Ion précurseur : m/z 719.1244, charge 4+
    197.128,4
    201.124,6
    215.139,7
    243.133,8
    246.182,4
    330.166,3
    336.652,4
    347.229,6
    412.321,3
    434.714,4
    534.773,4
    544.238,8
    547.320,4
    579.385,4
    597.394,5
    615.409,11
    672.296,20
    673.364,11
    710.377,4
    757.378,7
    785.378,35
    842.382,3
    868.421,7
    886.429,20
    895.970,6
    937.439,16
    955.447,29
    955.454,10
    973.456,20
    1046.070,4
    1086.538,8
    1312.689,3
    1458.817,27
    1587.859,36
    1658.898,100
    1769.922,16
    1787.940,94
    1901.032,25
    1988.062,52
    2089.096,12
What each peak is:
| m/z | ion |
|---|---|
| 246.182 | y2 +VK |
| 347.229 | y3 +T |
| 673.364 | y11^2 |
| 1458.817 | y12 +L |
| 1587.859 | y13 +E |
| 1658.898 | y14 +A |
| 1787.940 | y15 +E |
| 1901.032 | y16 +L |
| 1988.062 | y17 +S |
| 2089.096 | y18 +T |
| 544.238 | b4 |
| 672.296 | b5 +Q |
| 336.652 | b5^2 |
| 785.378 | b6 +L |
| 886.429 | b7 +T |
| 973.456 | b8 +S |
| 1086.538 | b9 +L |
| 1769.922 | y15-H2O |
| 868.421 | b7-H2O |
| 434.714 | b7-H2O^2 |
| 955.447 | b8-H2O |
| 534.773 | b9-H2O^2 |
| 197.128 | int LT-H2O |
| 201.124 | int SL |
| 215.139 | int LT |
| 243.133 | int LE |
| 330.166 | int SLE |
First choice: EREEQLTSLEAELTQLREELETVK [98%]
Modified residues: none; Monoisotopic mass: 2872.4666 Da; Share of listed intensity explained: 88%; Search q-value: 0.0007; From protein: Ribosome-binding protein 1b (rrbp1b, Q1LXR3); Protein's organism: Danio rerio; Measured neutral mass: 2872.468 Da; Residues whose order the peaks leave open: E1-E4, T14-E21, V23-K24

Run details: The sample was prepared from Danio rerio. Conditions of this sample: material: regenerating mandible tissue. Digestion was done with trypsin. The measurements were made on Q Exactive HF. These are deconvoluted peaks, so an ion of higher charge, the precursor included, can appear at its 1+ m/z.